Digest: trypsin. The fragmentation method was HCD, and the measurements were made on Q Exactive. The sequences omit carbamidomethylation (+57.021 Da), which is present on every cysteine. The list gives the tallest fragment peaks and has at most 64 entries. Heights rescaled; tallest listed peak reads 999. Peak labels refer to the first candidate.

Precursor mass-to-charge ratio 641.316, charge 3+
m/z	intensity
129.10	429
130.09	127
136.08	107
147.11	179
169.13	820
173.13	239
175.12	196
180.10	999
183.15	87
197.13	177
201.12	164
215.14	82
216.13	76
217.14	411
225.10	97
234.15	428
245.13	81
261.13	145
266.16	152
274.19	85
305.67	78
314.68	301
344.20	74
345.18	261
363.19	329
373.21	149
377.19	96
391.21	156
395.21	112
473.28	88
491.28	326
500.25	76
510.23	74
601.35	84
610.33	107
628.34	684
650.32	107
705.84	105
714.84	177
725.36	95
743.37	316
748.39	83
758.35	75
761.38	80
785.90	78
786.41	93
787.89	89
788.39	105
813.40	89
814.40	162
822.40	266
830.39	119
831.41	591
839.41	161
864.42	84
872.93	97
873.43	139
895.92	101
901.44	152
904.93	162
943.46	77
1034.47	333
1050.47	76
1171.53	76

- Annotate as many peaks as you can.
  [(147.11, "y1+ +K"), (234.15, "y2+ +S"), (363.19, "y3+ +E"), (491.28, "y4+ +K"), (628.34, "y5+ +H"), (314.68, "y5++"), (743.37, "y6+ +N[Deamidated]"), (814.40, "y7+ +A"), (901.44, "y8+ +S"), (787.89, "y13++"), (831.41, "y14++ +S"), (904.93, "y15++ +M[Oxidation]"), (261.13, "b2+ +LM[Oxidation]"), (129.10, "y1-H2O+"), (130.09, "y1-NH3+"), (216.13, "y2-H2O+"), (345.18, "y3-H2O+"), (473.28, "y4-H2O+"), (610.33, "y5-H2O+"), (305.67, "y5-H2O++"), (725.36, "y6-H2O+"), (822.40, "y14-H2O++"), (872.93, "y15-CH4SO++"), (895.92, "y15-H2O++"), (197.13, "b2-CH4SO+"), (266.16, "internal HK"), (377.19, "internal HKE-H2O"), (391.21, "internal SFR"), (395.21, "internal HKE"), (510.23, "internal N[Deamidated]HKE"), (788.39, "y13++ M+1"), (873.43, "y15-CH4SO++ M+1")]

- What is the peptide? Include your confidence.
  - LM[Oxidation]SFRPICSAN[Deamidated]HKESK (98%)

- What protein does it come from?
  Beta-crystallin A3 (CRYBA1, P05813), residues 110 to 125.

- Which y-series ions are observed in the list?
  y1, y2, y3, y4, y5, y6, y7, y8, y13, y14 and y15.

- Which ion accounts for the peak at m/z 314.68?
  The ion at m/z 314.68 is y5++, corresponding to the last 5 residues (HKESK), charge 2+.

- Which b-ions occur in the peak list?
  b2.